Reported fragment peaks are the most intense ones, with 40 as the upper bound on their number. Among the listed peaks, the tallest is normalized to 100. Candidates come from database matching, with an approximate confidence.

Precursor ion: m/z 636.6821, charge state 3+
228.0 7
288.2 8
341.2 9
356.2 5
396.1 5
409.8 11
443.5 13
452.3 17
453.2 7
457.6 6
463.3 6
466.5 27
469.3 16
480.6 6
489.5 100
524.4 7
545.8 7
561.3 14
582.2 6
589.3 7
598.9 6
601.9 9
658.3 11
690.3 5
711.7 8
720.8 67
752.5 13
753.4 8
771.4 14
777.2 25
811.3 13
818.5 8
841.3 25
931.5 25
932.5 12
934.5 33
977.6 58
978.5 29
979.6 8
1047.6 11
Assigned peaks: 288.2 [y2 +LR]; 589.3 [y5 +TAE]; 752.5 [y6 +Y]; 977.6 [y8 +PQ]; 489.5 [y8++]; 545.8 [y9++ +I]; 720.8 [y12++ +PDH]; 777.2 [y13++ +I]; 841.3 [y14++ +K]; 561.3 [y14+++]; 228.0 [b2 +LN]; 356.2 [b3 +K]; 469.3 [b4 +I]; 341.2 [b6++ +PD]; 818.5 [b7 +H]; 409.8 [b7++]; 931.5 [b8 +I]; 466.5 [b8++]; 811.3 [b14++]; 452.3 [b4-NH3]; 453.2 [b4-NH3 isotope]; 753.4 [y6 isotope]; 932.5 [b8 isotope]; 978.5 [y8 isotope]
Peptide call: LNKIPDHIPQYTAELR - 0.99
Modified residues: none; Molecular formula: C86H138N24O25; Calculated monoisotopic mass: 1907.0265 Da; Precursor error: -1.1 ppm; Share of listed intensity explained: 77%; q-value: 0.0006; Taxon: Gallus gallus; Neutral mass: 1907.024 Da

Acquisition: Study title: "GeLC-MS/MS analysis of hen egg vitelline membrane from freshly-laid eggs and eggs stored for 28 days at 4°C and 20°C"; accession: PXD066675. Taxonomy: Gallus gallus. Conditions of this sample: strain: Lohmann Tradition laying hens; material: egg vitelline membrane; time: 28 days storage; treatment: storage at 20 °C. Proteolysis: trypsin. The measurements were made on LTQ Orbitrap Velos. MS2 resolution: low (0.5 m/z tolerance).